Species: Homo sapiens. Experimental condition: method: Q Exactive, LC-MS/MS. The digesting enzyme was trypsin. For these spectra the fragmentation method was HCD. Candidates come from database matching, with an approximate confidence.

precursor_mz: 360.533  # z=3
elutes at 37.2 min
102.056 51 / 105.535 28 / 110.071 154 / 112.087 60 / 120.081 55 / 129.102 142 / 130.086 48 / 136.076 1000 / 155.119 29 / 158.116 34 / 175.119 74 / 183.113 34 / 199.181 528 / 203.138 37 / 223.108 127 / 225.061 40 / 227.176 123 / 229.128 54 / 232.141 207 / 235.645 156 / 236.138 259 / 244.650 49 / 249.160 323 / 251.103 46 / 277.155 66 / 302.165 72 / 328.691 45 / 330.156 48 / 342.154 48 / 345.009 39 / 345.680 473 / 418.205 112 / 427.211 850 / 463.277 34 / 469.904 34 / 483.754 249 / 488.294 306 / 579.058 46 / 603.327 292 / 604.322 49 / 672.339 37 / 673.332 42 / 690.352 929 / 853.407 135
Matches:
  ILYSDQKGR	almost certain, 99%
Molecular formula: C47H78N14O15 | Monoisotopic mass: 1078.5771 Da | Cleavages seen: 7 of 8 | Source protein: Urocanate hydratase (UROC1, Q96N76) | Residues: 511-519 | Species: Homo sapiens | Precursor neutral mass: 1078.577 Da | Order not fixed by the main ion series: Q6-K7
Peak assignments: imm(R-NH3) 112.087 | imm(Y) 136.076 | y1 175.119 | a2 199.181 | internal YS-CO 223.108 | b2 227.176 | y2 232.141 | y4-NH3^2 236.138 | y4^2 244.650 | internal LY-CO 249.160 | internal YS 251.103 | internal LY 277.155 | y5^2 302.165 | y6^2 345.680 | y7-H2O^2 418.205 | y7^2 427.211 | y8^2 483.754 | y4 488.294 | y5 603.327 | y6-H2O 672.339 | y6-NH3 673.332 | y6 690.352